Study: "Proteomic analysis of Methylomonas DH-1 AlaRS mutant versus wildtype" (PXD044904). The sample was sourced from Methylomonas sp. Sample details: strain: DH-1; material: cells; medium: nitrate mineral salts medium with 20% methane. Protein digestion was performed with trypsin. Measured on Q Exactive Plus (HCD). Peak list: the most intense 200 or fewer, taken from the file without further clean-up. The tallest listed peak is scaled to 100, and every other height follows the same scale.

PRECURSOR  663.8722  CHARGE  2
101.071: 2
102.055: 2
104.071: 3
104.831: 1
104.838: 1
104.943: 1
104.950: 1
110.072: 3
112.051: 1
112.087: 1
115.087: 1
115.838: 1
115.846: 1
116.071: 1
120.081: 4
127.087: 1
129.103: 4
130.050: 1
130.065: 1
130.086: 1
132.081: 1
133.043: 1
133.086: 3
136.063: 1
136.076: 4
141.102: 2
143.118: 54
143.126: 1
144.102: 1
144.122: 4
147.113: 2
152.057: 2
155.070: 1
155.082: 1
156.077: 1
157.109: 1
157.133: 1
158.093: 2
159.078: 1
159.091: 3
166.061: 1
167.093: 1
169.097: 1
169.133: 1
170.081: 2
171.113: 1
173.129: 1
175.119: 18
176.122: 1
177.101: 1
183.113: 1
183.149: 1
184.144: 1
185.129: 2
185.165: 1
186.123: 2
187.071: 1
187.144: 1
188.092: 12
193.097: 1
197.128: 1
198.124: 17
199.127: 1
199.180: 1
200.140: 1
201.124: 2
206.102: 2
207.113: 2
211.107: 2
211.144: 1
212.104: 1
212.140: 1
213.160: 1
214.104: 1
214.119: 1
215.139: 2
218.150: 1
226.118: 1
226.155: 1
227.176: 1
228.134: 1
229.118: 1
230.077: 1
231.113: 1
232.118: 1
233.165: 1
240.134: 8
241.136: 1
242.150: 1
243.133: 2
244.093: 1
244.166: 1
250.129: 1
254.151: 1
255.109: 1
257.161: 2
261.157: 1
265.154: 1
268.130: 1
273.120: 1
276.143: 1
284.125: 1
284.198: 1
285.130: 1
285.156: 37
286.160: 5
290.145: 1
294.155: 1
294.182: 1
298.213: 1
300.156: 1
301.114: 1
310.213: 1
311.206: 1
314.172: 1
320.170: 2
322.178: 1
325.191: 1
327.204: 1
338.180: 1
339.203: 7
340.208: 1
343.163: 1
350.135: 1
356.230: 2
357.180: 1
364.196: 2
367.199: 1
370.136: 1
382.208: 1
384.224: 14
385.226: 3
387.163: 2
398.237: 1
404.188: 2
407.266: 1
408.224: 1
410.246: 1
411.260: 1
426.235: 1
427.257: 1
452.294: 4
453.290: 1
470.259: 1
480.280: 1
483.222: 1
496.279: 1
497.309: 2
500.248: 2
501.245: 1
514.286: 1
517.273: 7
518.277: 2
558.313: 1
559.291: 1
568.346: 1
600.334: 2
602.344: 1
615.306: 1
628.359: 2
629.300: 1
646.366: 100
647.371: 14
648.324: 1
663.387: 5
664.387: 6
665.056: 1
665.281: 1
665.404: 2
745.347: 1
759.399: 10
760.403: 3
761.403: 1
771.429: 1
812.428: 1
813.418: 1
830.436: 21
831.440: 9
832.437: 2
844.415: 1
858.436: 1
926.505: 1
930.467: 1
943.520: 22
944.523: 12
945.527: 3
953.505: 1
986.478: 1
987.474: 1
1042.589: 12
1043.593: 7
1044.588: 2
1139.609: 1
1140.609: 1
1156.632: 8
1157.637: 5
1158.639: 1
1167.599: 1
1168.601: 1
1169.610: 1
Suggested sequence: (cam)-INVLALELNDR
P(correct): 85%
Modified residues: carbamidomethylation on the N-terminus; Monoisotopic mass: 1325.7303 Da; Explained intensity: 50%; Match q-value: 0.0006; Measured neutral mass: 1325.730 Da; Residues whose order the peaks leave open: L6-E7
Fragment matches:
175.12: y1
290.15: y2
404.19: y3
517.27: y4
759.40: y6
830.44: y7
943.52: y8
1042.59: y9
1156.63: y10
171.11: b1
285.16: b2
384.22: b3
497.31: b4
568.35: b5
157.11: y1-H2O
158.09: y1-NH3
273.12: y2-NH3
387.16: y3-NH3
500.25: y4-NH3
812.43: y7-H2O
813.42: y7-NH3
1139.61: y10-NH3
268.13: b2-NH3
367.20: b3-NH3
480.28: b4-NH3
143.12: a1
257.16: a2
356.23: a3
157.13: internal-LA-CO
185.13: internal-LA
185.17: internal-VL-CO
186.12: internal-NV-CO
200.14: internal-LN-CO
213.16: internal-VL
214.12: internal-NV
215.14: internal-LE-CO
228.13: internal-LN
230.08: internal-ND
243.13: internal-LE
284.20: internal-VLA
298.21: internal-LAL
314.17: internal-ALE
327.20: internal-NVL
343.16: internal-LND
357.18: internal-ELN
398.24: internal-NVLA
427.26: internal-LALE
470.26: internal-LELN
102.06: imm E
112.09: imm R-NH3
144.12: a1 iso1
176.12: y1 iso1
286.16: b2 iso1
385.23: b3 iso1
518.28: y4 iso1
760.40: y6 iso1
761.40: y6 iso2
831.44: y7 iso1
832.44: y7 iso2
944.52: y8 iso1
945.53: y8 iso2
1043.59: y9 iso1
1044.59: y9 iso2
1140.61: y10-NH3 iso1
1157.64: y10 iso1
1158.64: y10 iso2